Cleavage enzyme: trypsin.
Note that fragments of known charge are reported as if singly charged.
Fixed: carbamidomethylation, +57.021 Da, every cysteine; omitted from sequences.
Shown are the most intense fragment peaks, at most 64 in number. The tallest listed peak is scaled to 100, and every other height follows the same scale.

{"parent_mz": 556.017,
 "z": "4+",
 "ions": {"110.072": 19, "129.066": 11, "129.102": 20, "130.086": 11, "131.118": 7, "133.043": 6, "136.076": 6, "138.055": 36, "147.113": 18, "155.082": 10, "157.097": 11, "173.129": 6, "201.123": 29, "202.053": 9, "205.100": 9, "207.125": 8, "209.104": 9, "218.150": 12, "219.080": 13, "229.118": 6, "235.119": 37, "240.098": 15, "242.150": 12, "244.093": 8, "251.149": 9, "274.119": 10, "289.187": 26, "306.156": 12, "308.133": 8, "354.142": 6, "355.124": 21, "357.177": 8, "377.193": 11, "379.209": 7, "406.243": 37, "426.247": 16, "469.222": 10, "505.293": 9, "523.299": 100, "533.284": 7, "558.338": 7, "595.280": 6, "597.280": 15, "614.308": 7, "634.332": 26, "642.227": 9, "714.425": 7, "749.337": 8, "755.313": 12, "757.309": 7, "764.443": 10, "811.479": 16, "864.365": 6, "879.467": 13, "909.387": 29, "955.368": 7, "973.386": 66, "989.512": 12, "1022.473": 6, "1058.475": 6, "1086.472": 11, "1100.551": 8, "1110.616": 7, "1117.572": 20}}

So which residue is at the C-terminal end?
Lysine, K.

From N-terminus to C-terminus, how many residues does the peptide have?
The peptide is 19 residues long.

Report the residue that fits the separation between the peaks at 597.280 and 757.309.
The gap amounts to 160.029; the matching residue is cysteine (C) with carbamidomethylation at residue mass 160.031.

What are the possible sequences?
AM[Oxidation]LHQCTDIQQDLQPHAAK [99%]

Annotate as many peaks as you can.
imm H	110.072
y(1)-H2O	129.102
y(1)-NH3	130.086
imm C(cam)	133.043
y(1)	147.113
b(2)-CH4SO	155.082
y(2)-NH3	201.123
int. PH-CO	207.125
int. HA	209.104
y(2)	218.150
b(2)	219.080
int. DI	229.118
int. PH	235.119
int. IQ	242.150
int. QD	244.093
int. LH	251.149
y(3)	289.187
int. PHA	306.156
int. DIQ	357.177
int. PHAA	377.193
int. LHQ	379.209
y(4)	426.247
b(4)	469.222
y(5)	523.299
b(5)-CH4SO	533.284
b(5)	597.280
y(6)-NH3	634.332
b(6)	757.309
y(7)	764.443
y(8)	879.467
b(8)-CH4SO	909.387
b(8)-H2O	955.368
b(8)	973.386
y(9)-H2O	989.512
b(9)-CH4SO	1022.473
a(9)	1058.475
b(9)	1086.472
y(10)-H2O	1117.572

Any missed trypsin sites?
No, none.

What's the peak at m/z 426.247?
The peak at m/z 426.247 belongs to y(4), i.e. the last 4 residues (HAAK), charge 1+.

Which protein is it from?
Protein Spindly (LOC118282287, A0A9R0DL84, Spodoptera frugiperda), residues 216 to 234 (other genes whose proteins hold it: 1).